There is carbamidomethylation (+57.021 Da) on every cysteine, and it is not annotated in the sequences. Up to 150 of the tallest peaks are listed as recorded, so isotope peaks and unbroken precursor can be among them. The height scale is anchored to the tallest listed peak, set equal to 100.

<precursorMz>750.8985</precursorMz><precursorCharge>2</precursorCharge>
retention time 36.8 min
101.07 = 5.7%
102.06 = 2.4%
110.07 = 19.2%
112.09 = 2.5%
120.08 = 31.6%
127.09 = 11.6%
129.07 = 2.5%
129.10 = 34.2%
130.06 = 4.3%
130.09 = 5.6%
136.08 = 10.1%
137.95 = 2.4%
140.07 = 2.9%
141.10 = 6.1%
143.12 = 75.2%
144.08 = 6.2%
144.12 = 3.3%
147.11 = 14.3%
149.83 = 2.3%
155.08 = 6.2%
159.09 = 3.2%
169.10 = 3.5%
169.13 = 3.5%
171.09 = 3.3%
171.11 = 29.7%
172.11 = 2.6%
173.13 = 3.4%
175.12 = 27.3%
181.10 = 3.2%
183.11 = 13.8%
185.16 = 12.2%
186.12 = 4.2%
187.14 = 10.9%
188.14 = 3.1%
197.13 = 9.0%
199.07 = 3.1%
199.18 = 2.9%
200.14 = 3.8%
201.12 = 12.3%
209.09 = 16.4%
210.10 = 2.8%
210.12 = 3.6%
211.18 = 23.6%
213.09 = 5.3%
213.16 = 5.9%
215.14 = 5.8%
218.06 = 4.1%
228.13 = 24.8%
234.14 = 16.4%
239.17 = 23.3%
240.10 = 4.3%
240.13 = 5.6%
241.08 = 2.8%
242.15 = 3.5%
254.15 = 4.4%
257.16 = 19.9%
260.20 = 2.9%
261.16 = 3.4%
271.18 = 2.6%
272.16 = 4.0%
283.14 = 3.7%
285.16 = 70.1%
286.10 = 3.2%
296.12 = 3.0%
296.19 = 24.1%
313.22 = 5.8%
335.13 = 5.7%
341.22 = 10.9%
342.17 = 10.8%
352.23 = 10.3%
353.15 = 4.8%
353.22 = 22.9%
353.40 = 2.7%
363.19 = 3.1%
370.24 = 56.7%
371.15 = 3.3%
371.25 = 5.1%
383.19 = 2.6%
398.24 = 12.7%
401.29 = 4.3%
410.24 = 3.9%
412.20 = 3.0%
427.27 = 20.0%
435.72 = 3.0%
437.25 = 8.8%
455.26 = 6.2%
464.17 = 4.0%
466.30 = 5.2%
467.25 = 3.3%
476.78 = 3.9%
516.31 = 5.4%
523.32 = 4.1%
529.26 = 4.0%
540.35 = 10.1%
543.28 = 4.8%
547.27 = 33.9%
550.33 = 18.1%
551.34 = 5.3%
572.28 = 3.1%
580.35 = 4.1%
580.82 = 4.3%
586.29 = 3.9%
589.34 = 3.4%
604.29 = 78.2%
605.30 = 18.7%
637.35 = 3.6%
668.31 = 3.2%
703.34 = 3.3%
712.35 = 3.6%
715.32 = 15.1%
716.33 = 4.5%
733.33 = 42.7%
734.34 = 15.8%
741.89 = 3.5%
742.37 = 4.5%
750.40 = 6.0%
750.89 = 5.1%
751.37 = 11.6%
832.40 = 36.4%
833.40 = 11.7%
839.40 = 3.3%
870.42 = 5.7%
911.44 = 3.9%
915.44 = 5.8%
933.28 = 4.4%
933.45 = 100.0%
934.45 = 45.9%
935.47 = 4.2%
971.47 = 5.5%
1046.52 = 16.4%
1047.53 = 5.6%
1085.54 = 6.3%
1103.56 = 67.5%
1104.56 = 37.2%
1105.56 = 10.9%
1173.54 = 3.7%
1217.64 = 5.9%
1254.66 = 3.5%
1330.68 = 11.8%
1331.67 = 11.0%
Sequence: GIGGLGITVEGPSESK
Confidence: 99%
PTMs: none
Elemental formula: C64H109N17O24
Explained intensity: 68%
Cleavages seen: 13 of 15
Species: Homo sapiens
Precursor neutral mass: 1499.782 Da
Order not fixed by the main ion series: G1-I2, P12-S13
Peak assignments: imm. E 102.06, int(GP-28) 127.09, y1-18 129.10, y1-17 130.09, a2 143.12, a2 M+1 144.12, y1 147.11, int(GP) 155.08, b2 171.11, b2 M+1 172.11, int(TV-28) 173.13, int(TV-18) 183.11, int(IT-28) 187.14, int(IT-18) 197.13, a3 200.14, int(TV) 201.12, b3-18 210.12, int(IT) 215.14, b3 228.13, y2 234.14, a4 257.16, b4 285.16, int(IGGL) 341.22, y3 363.19, a5 370.24, int(EGPS) 371.15, a5 M+1 371.25, int(VEGP) 383.19, b5 398.24, a6 427.27, b6-18 437.25, b6 455.26, y5-18 529.26, y11-18^2 543.28, y5 547.27, b7-18 550.33, b7-18 M+1 551.34, y6 604.29, y6 M+1 605.30, y7-18 715.32, y7 733.33, y7 M+1 734.34, precursor-18^2 741.89, precursor^2 750.89, y8 832.40, y8 M+1 833.40, y9-18 915.44, y9 933.45, y9 M+1 934.45, y10 1046.52, y10 M+1 1047.53, y11-18 1085.54, y11 1103.56, y11 M+1 1104.56, y11 M+2 1105.56, y14 1330.68, y14 M+1 1331.67

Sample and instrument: Species sampled: Homo sapiens. The sample: run type: fraction series; strain: HCCLM3; material: cells; health: hepatocellular carcinoma; method: Q Exactive, data-dependent LC-MS/MS. Tandem mass spectra were obtained by HCD.